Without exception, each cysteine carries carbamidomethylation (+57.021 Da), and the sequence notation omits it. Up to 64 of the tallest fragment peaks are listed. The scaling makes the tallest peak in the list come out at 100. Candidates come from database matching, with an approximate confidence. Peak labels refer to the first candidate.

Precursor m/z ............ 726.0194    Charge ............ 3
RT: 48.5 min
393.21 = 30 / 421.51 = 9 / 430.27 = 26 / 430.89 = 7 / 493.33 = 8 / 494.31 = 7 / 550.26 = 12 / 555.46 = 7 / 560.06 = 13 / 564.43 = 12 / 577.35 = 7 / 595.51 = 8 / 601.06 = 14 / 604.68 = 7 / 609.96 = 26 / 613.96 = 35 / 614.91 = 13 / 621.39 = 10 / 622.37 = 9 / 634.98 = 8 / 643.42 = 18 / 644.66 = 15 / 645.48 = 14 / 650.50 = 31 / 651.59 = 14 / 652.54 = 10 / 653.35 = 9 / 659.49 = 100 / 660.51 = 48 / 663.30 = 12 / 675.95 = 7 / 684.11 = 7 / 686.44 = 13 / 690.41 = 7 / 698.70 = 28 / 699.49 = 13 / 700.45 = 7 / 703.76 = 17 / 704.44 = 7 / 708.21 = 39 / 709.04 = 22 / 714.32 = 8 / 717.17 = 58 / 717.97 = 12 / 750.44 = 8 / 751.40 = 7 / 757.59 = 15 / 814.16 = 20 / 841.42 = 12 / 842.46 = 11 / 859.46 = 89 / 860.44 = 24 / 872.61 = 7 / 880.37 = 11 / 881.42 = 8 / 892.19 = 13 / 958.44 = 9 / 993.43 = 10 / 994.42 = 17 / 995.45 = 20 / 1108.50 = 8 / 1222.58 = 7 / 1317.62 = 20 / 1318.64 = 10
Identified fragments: y(4) 550.26; y(5) 663.30; y(7) 859.46; y(7)^2 430.27; y(8) 958.44; y(9)^2 560.06; b(12)^2 609.96; b(13) 1317.62; b(13)^2 659.49; b(14)^2 708.21; b(16)^2 814.16; b(17)^2 892.19; y(7)-H2O 841.42; b(13)-H2O^2 650.50; b(15)^2 or b(8) 757.59; y(7) isotope 860.44; b(13) isotope 1318.64
Assignment: VGQGGARMAETCVPVLRCNT (90%)
Modified residues: only the fixed ones
Chemical formula: C87H150N30O29S3
Intensity explained: 42%
Cleavages seen: 7 of 19
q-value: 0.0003
Observed mass: 2175.036 Da

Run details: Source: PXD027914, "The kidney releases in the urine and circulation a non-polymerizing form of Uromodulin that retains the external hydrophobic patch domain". Taxonomy: Homo sapiens. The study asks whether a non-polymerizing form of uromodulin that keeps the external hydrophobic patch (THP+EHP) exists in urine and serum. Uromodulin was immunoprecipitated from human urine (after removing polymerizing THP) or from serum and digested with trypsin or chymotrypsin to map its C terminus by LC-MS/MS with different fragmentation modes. Sample details: method: Orbitrap Fusion Lumos, chymotrypsin digest, CID. The digest was prepared with chymotrypsin. Fragmentation | CID. MS2 resolution: low (0.5 m/z tolerance).